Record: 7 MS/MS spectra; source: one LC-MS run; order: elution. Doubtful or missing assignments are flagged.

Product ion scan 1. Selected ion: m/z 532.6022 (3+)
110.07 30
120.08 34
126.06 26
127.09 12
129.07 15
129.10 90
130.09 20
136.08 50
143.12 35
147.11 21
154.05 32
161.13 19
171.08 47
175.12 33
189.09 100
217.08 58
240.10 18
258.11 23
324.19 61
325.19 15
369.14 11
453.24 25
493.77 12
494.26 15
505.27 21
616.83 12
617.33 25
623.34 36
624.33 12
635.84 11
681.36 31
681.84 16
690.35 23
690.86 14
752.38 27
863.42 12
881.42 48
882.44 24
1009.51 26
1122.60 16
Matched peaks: 147.11 (y1 +K), 453.24 (y3 +E(me)Y), 623.34 (y5 +GI), 752.38 (y6 +E), 881.42 (y7 +E), 1009.51 (y8 +K), 505.27 (y8++), 1122.60 (y9 +L), 690.35 (y11++ +EQ), 217.08 (b2 +SE), 129.10 (y1-H2O), 130.09 (y1-NH3), 863.42 (y7-H2O), 616.83 (y10-H2O++), 617.33 (y10-NH3++), 681.36 (y11-H2O++), 681.84 (y11-NH3++), 189.09 (a2), 136.08 (Y immonium)
Suggested sequence: SEEQLKEEGIE(me)YK (confidence 0.35) / SEEQLKEEGIEYK(me) (confidence 0.15)
The fragments leave the site open.
Observed mass: 1594.785 Da

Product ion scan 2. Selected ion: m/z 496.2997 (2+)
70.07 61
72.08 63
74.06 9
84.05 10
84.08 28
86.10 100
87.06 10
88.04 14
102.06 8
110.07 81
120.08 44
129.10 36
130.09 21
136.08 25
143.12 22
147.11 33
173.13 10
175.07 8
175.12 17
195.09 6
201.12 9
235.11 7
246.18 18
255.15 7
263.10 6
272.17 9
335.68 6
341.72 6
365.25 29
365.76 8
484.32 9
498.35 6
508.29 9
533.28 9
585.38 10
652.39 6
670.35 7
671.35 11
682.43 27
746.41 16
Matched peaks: 147.11 (y1 +K), 246.18 (y2 +V), 365.25 (y6++), 263.10 (b2 +FD), 746.41 (b6), 129.10 (y1-H2O), 130.09 (y1-NH3), 235.11 (a2), 484.32 (int VK(me)IE), 72.08 (V immonium), 84.05 (E-H2O immonium), 84.08 (K-NH3 immonium), 86.10 (L/I immonium), 88.04 (D immonium), 102.06 (E immonium), 120.08 (F immonium)
Suggested sequence: FDVK(me)IEVK (confidence 0.20) / FDVKIE(me)VK (confidence 0.10)
The fragments leave the site open.
Observed mass: 990.585 Da

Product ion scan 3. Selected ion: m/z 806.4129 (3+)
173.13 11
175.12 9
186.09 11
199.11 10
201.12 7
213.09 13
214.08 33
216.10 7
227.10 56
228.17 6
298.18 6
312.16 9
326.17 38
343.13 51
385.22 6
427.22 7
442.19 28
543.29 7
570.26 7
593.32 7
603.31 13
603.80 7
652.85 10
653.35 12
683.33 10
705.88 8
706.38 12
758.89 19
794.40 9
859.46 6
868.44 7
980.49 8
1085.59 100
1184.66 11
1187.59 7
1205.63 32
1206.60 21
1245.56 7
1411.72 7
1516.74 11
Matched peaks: 385.22 (y3 +HTK), 980.49 (y8), 1205.63 (y10 +PQ), 603.31 (y10++), 652.85 (y11++ +V), 1516.74 (y13 +PD), 758.89 (y13++), 794.40 (y14++ +A), 214.08 (b3 +(fo)-GGA), 343.13 (b4 +E), 442.19 (b5 +V), 570.26 (b6 +Q), 683.33 (b7 +I), 1187.59 (y10-H2O), 186.09 (a3), 312.16 (int PDV), 706.38 (int PQMHVI)
Suggested sequence: (fo)-GGAEVQIFAPDVPQMHVIDHTK (confidence 0.85)
Elemental formula: C107H165N29O33S
Observed mass: 2416.217 Da

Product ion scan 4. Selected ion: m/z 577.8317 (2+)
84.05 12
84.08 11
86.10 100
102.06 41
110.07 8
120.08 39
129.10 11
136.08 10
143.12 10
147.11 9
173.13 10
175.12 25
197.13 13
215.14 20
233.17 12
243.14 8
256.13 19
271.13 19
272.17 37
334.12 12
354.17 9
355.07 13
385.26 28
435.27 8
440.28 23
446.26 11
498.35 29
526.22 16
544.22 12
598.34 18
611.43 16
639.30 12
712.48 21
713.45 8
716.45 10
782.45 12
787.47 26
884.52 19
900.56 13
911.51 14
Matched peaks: 175.12 (y1 +R), 272.17 (y2 +P), 385.26 (y3 +I), 498.35 (y4 +I), 611.43 (y5 +L), 712.48 (y6 +T), 884.52 (y8 +GD), 271.13 (b2 +(fo)-LE), 544.22 (b5 +GDT), 526.22 (b5-H2O), 639.30 (b6-H2O), 243.14 (a2), 197.13 (int TL-H2O), 215.14 (int TL), 84.05 (E-H2O immonium), 86.10 (L/I immonium), 102.06 (E immonium)
Suggested sequence: (fo)-LEGDTLIIPR (confidence 0.90)
Elemental formula: C51H87N13O17
Observed mass: 1153.649 Da

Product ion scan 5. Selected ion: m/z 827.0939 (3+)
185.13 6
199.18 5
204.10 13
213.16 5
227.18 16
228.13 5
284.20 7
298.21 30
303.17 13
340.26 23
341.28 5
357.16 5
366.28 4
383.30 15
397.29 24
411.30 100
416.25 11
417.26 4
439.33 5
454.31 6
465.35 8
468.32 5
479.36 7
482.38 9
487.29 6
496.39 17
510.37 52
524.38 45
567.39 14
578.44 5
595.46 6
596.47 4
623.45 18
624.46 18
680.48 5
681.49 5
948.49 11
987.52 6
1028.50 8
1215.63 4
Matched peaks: 948.49 (y16++), 1028.50 (y17++ +C(cam)), 228.13 (b2 +IN)
Suggested sequence: INPVC(cam)PADLVIDH(cam)SIQVDFNR (confidence 0.30)
Observed mass: 2478.260 Da

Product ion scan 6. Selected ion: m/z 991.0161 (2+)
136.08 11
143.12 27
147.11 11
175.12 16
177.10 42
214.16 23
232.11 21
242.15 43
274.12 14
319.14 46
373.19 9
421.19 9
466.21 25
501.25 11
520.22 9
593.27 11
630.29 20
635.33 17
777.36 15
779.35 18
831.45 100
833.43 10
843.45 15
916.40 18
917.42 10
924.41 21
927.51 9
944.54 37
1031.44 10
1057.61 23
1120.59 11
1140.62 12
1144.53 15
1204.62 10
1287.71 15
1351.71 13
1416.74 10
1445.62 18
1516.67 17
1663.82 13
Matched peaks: 175.12 (y1 +R), 635.33 (y6), 831.45 (y8 +PV), 944.54 (y9 +L), 1057.61 (y10 +I), 1351.71 (y12 +FM(ox)), 242.15 (b2 +(cam)-LA), 373.19 (b3 +M), 501.25 (b4 +Q), 630.29 (b5 +E), 777.36 (b6 +F), 924.41 (b7 +M(ox)), 927.51 (y9-NH3), 143.12 (a1), 214.16 (a2)
Suggested sequence: (cam)-LAMQEFM(ox)ILPVGAANFR (confidence 0.75)
Observed mass: 1980.018 Da

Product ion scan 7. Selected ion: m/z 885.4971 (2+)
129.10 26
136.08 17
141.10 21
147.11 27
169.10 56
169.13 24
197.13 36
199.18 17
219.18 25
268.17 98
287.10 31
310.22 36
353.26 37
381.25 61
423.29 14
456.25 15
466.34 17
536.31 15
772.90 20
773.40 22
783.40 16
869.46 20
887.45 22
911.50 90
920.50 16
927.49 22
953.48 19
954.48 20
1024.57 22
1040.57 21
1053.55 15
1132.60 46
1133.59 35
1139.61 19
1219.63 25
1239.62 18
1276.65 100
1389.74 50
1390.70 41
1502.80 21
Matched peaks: 147.11 (y1 +K), 536.31 (y4 +EFL), 1132.60 (y9), 1219.63 (y10 +S), 1276.65 (y11 +G), 1389.74 (y12 +L), 1502.80 (y13 +I), 169.10 (b2 +AP), 268.17 (b3 +V), 381.25 (b4 +I), 129.10 (y1-H2O), 141.10 (a2), 353.26 (a4), 169.13 (int PV-CO), 197.13 (int PV)
Suggested sequence: APVILGSPDD(cam)VLEFLK (confidence 0.35) / APVILGSPD(cam)DVLEFLK (confidence 0.35)
The fragments leave the site open.
Observed mass: 1768.980 Da

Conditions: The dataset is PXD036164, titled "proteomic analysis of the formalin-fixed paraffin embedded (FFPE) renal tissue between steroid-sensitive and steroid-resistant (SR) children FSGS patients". The biological source of the sample is Homo sapiens. Sample details: material: kidney biopsy, formalin-fixed paraffin-embedded; clinical group: focal segmental glomerulosclerosis (children). Proteins were cut into peptides with trypsin. The peptide ions were fragmented by HCD; the mass spectrometer was Q Exactive HF.